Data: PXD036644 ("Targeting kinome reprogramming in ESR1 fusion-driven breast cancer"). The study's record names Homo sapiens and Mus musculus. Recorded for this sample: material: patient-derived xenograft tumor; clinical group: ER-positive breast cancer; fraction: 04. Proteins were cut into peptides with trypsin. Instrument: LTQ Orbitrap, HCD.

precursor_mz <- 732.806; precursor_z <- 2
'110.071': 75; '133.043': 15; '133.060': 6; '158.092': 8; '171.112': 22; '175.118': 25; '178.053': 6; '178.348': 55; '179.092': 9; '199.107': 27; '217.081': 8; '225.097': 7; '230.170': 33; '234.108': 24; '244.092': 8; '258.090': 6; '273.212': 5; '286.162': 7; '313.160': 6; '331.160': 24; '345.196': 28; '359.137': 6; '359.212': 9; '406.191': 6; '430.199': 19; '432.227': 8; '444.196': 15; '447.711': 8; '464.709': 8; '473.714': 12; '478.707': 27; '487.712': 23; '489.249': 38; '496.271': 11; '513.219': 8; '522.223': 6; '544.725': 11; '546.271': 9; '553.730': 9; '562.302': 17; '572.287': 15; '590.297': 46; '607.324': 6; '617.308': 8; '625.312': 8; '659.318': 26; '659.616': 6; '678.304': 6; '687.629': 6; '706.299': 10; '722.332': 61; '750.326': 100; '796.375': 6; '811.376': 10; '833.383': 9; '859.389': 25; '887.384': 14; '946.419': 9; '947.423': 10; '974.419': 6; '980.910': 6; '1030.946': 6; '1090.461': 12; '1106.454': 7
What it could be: {"[+229.1629]-DSGTC[+57.0215]HSC[+57.0215]PTN": "99%"}
Monoisotopic mass: 1463.5972 Da
Cleavages seen: 10 of 10
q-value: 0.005
Protein's organism: Homo sapiens
Fragment matches:
| m/z | ion |
|---|---|
| 110.071 | imm H |
| 133.043 | imm C(cam) |
| 133.060 | y1 |
| 171.112 | int. PT-CO |
| 199.107 | int. PT |
| 217.081 | y2-NH3 |
| 225.097 | int. HS |
| 230.170 | tag ion |
| 234.108 | y2 |
| 258.090 | int. C[+57.0215]P |
| 331.160 | y3 |
| 345.196 | b1 |
| 359.137 | int. C[+57.0215]PT |
| 432.227 | b2 |
| 444.196 | b6++ |
| 478.707 | b7-H2O++ |
| 487.712 | b7++ |
| 489.249 | b3 |
| 562.302 | a4 |
| 572.287 | b4-H2O |
| 590.297 | b4 |
| 722.332 | a5 |
| 750.326 | b5 |
| 859.389 | a6 |
| 887.384 | b6 |
| 946.419 | a7 |
| 947.423 | a7 iso1 |
| 974.419 | b7 |